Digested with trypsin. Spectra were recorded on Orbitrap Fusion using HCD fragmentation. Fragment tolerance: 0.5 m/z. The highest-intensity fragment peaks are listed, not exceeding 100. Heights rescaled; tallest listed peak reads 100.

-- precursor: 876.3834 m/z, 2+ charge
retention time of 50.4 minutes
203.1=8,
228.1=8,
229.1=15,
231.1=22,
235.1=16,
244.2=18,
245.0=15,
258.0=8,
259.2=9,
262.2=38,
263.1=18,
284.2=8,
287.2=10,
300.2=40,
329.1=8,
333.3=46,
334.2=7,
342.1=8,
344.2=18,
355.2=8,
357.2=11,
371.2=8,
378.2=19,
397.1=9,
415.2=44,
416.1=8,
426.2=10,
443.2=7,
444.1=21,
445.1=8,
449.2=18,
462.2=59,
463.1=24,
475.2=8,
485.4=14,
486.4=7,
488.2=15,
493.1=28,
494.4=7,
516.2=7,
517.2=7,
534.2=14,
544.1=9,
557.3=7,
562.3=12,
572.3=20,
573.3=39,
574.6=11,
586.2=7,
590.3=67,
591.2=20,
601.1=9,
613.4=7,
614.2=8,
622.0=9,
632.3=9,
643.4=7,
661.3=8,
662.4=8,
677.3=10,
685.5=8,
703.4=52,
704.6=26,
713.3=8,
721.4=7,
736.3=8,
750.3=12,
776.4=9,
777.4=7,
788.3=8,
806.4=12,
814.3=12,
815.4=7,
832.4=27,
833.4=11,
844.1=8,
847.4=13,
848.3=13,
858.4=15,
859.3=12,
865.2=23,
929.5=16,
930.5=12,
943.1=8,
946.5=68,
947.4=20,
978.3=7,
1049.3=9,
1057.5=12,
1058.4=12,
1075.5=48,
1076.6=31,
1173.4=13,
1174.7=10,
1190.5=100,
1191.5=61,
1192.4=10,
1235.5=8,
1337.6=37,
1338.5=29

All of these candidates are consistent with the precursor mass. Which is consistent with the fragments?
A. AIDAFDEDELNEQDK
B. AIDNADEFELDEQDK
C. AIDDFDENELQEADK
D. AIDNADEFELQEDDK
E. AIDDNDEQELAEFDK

C
Ion matches (b and y): 3 for A, 4 for B, 16 for C, 4 for D and 5 for E.

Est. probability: 0.99
Marked peaks: 1190.5 = y10, 946.5 = y8, 590.3 = y5, 1191.5 = y10 iso1, 462.2 = y4, 703.4 = y6, 1075.5 = y9, 333.3 = y3, 415.2 = b4, 300.2 = b3, 573.3 = y5-NH3, 262.2 = y2, 1337.6 = y11, 1076.6 = y9 iso1, 1338.5 = y11 iso1, 832.4 = y7, 704.6 = y6 iso1, 463.1 = y4 iso1, 947.4 = y8 iso1, 591.2 = y5 iso1, 572.3 = y5-H2O, 244.2 = y2-H2O, 534.2 = a5, 1057.5 = y9-H2O, 806.4 = b7, 562.3 = b5, 833.4 = y7 iso1, 677.3 = b6, 788.3 = b7-H2O, 416.1 = b4 iso1